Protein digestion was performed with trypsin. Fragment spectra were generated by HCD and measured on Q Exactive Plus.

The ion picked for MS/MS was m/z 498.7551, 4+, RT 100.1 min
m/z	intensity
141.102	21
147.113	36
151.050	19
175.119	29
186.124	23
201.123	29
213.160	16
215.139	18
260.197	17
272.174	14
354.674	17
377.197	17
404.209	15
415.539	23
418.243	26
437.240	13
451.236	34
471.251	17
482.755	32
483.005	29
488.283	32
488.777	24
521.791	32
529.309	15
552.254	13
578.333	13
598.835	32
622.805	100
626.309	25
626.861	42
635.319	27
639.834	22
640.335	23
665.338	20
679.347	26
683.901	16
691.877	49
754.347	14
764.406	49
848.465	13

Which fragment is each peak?
y1+ at 147.11, y2+ at 260.20, y4+ at 488.28, y5+ at 635.32, b4+ at 552.25, b5+ at 665.34, b6+ at 764.41, b7++ at 451.24, b9+++ at 377.20, b10++ at 622.81, b10+++ at 415.54, b11++ at 679.35, prec-CH4SO++++ at 482.76, prec-CH4SO++++ isotope at 483.01

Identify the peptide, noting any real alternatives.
{"RHEEIVHIDDLM(+15.99)NNIK": "99%"}